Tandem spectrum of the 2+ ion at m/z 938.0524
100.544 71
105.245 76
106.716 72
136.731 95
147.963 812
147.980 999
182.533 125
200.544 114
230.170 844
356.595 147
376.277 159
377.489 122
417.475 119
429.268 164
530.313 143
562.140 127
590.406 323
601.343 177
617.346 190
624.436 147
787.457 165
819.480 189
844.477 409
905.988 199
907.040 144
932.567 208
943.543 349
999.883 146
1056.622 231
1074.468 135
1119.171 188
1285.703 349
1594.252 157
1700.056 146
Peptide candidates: {"[TMT6plex]-AQTSLNVLNDLTK[TMT6plex]": "99%"}
Modified residues: a TMT 6/10/11-plex tag on the N-terminus and a TMT 6/10/11-plex tag on K13
Formula: C76[13C]8H145N19[15N]2O26
Calculated monoisotopic mass: 1874.0879 Da
Share of listed intensity explained: 44%
Stretches of unproven order: A1-Q2, L5-N6, N9-D10, L11-T12
Fragment annotation: tag ion (230.170); y_1 (376.277); b_2 (429.268); b_3 (530.313); y_3 (590.406); b_4 (617.346); y_5 (819.480); b_6 (844.477); y_6 (932.567); b_7 (943.543); b_8 (1056.622); b_10 (1285.703)

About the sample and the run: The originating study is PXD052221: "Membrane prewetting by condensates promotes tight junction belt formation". Species of origin: Canis lupus familiaris. The sample: strain: MDCK-II. The digestion used trypsin. The experiment used Orbitrap Fusion Lumos as its mass spectrometer.